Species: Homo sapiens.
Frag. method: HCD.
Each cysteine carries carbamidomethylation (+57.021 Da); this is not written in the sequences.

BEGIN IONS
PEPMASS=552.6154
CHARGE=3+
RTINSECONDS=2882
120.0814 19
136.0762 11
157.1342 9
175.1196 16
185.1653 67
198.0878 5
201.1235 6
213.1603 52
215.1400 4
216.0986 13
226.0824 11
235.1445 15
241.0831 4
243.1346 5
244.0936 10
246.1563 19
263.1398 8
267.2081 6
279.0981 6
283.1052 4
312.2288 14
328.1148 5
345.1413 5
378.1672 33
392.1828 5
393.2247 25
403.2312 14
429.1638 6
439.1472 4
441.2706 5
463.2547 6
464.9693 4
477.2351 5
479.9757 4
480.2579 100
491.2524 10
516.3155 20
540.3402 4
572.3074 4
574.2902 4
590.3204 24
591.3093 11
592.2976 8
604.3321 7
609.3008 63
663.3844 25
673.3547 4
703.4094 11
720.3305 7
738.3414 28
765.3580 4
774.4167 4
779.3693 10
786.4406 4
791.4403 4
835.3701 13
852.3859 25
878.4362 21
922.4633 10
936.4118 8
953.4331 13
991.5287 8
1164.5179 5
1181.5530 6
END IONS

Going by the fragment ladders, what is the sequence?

Precursor: m/z 552.6154; charge: 3+; neutral mass: 1654.824 Da.

y ladder as read from the C-terminus, with water plus a proton (19.018) as the base:
y1 175.1196: +156.1018 = R
y2 246.1563: +71.0367 = A
y3 393.2247: +147.0684 = F
y4 480.2579: +87.0332 = S
y5 609.3008: +129.0429 = E
y6 738.3414: +129.0406 = E
y7 852.3859: +114.0445 = N
y8 953.4331: +101.0472 = T
y10 1181.5530: +228.1199 = a gap consistent with D + L/I, or E + V
What remains between the final y ion and the whole peptide (MH+)? 474.28 = a gap, left open

b series, read from the N-terminus, starting from a proton (1.007):
b2 213.1603: +212.1530 = a gap consistent with L/I + V
b3 312.2288: +99.0685 = V
b5 590.3204: +278.0916 = a gap consistent with D + Y, or F + M, or M + M(+15.99)
b6 703.4094: +113.0890 = L/I

Given the precursor mass, the b ion at 312.2288 and the y ion at 1181.5530 break bonds that are 163.06 apart: Y
Given the precursor mass, the b ion at 590.3204 and the y ion at 1181.5530 break bonds that are 115.03 apart: D

That gives <gap 212.1530>VYDLTNEESFAR; these steps do not settle the rest. L stands for leucine or isoleucine, which have the same mass.

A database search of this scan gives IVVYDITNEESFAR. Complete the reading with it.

Gap 212.1530 -> IV (212.152)
Whole peptide: calculated 1654.820 Da, measured 1654.824.

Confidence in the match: very strong, 99%
Peak identities:
ion	m/z
y4	480.2579
a2	185.1653
y5	609.3008
b2	213.1603
int. VYD	378.1672
y6	738.3414
y7	852.3859
y3	393.2247
b5	590.3204
immonium F	120.0814
y2	246.1563
y1	175.1196
int. VY-CO	235.1445
b3	312.2288
int. TN	216.0986
y8	953.4331
b6	703.4094
int. NE-H2O	226.0824
immonium Y	136.0762
int. NE	244.0936
int. VYDI	491.2524
y8-NH3	936.4118
int. VY	263.1398
y6-H2O	720.3305
y10	1181.5530
int. YD	279.0981
int. TNE	345.1413
int. TN-H2O	198.0878
y10-NH3	1164.5179
int. YDI	392.1828
int. VVYD	477.2351
b7-H2O	786.4406
b5-H2O	572.3074
int. IT	215.1400